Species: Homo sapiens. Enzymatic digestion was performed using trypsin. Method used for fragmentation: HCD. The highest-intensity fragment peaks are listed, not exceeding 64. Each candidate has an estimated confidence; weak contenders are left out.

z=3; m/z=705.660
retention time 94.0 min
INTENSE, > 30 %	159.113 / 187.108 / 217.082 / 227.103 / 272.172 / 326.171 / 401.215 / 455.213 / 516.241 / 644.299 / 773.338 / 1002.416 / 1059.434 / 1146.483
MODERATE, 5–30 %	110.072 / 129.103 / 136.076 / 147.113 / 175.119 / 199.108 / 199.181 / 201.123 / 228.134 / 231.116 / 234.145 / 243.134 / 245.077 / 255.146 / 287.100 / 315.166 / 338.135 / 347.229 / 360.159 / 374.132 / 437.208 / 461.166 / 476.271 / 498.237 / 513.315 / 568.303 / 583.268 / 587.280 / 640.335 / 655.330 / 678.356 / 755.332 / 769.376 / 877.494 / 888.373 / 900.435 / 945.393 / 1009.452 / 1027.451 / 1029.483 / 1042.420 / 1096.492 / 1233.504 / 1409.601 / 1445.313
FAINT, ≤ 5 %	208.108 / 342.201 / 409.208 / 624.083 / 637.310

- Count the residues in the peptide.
  Residues: 21.

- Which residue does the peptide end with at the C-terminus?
  Residue: arginine (R).

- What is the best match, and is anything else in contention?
  SVQPEVELSSGGGDEGADEPR - high, 90%

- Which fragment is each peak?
  y1 +R at 175.12; y2 +P at 272.17; y3 +E at 401.22; y4 +D at 516.24; y5 +A at 587.28; y6 +G at 644.30; y7 +E at 773.34; y8 +D at 888.37; y9 +G at 945.39; y10 +G at 1002.42; y11 +G at 1059.43; y12 +S at 1146.48; y13 +S at 1233.50; b2 +SV at 187.11; b3 +Q at 315.17; b6 +PEV at 640.34; b7 +E at 769.38; y2-NH3 at 255.15; y4-H2O at 498.24; y7-H2O at 755.33; y11-NH3 at 1042.42; a2 at 159.11; internal-PE-CO at 199.11; internal-LS at 201.12; internal-DE-CO at 217.08; internal-PE at 227.10; internal-VQ at 228.13; internal-EL at 243.13; internal-DE at 245.08; internal-GGGD at 287.10; internal-PEV at 326.17; internal-VEL at 342.20; internal-PEVE at 455.21; internal-PEVEL at 568.30; internal-PEVELS at 655.33